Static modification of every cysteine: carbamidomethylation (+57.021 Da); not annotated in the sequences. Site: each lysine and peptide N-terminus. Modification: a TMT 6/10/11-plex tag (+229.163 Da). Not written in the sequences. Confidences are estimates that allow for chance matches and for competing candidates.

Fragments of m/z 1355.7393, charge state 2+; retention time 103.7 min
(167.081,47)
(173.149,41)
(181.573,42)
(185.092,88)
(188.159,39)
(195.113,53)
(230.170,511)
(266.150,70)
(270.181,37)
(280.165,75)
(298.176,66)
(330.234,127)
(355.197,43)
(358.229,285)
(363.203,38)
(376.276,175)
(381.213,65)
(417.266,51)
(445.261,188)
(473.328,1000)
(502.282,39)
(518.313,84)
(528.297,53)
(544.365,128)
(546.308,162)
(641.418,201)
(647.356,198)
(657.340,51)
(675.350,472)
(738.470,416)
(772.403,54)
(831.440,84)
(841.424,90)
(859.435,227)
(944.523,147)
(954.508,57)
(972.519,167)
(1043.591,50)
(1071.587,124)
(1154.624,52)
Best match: QSTEPSIVM[+15.9949]PSIGLSAEPPAPK (confidence 0.99)
Mods: oxidation on M9
Molecular formula: C114[13C]8H202N26[15N]2O38S
Calculated mass: 2709.4665 Da
Precursor error: -0.9 ppm
Explained intensity: 96%
Cleavages seen: 13 of 21
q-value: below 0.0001
Precursor neutral mass: 2709.464 Da
Order not fixed by the main ion series: M9-E17
Assigned peaks:
(167.081,47) (int PS-H2O)
(173.149,41) (?)
(181.573,42) (?)
(185.092,88) (int PS)
(188.159,39) (?)
(195.113,53) (int PP)
(230.170,511) (cleaved tag)
(266.150,70) (int PPA)
(270.181,37) (?)
(280.165,75) (int PSI-H2O)
(298.176,66) (int PSI)
(330.234,127) (a1)
(355.197,43) (int PSIG)
(358.229,285) (b1)
(363.203,38) (int PPAP)
(376.276,175) (y1)
(381.213,65) (?)
(417.266,51) (a2)
(445.261,188) (b2)
(473.328,1000) (y2)
(502.282,39) (?)
(518.313,84) (a3)
(528.297,53) (b3-H2O)
(544.365,128) (y3)
(546.308,162) (b3)
(641.418,201) (y4)
(647.356,198) (a4)
(657.340,51) (b4-H2O)
(675.350,472) (b4)
(738.470,416) (y5)
(772.403,54) (b5)
(831.440,84) (a6)
(841.424,90) (b6-H2O)
(859.435,227) (b6)
(944.523,147) (a7)
(954.508,57) (b7-H2O)
(972.519,167) (b7)
(1043.591,50) (a8)
(1071.587,124) (b8)
(1154.624,52) (b9-CH4SO)

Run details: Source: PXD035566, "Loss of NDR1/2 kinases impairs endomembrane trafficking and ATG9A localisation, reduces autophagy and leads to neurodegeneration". The sample is from Mus musculus. Recorded for this sample: strain: C57BL/6J background; material: hippocampus; time: postnatal day 20; extract: total proteome (phospho-enrichment flow-through), high-pH reversed-phase fraction; tmt mix: 5 control and 5 Ndr1/2 double knockout hippocampi; fraction: high-pH fraction 4. The digesting enzyme was trypsin. Data were collected with HCD fragmentation on Orbitrap Eclipse.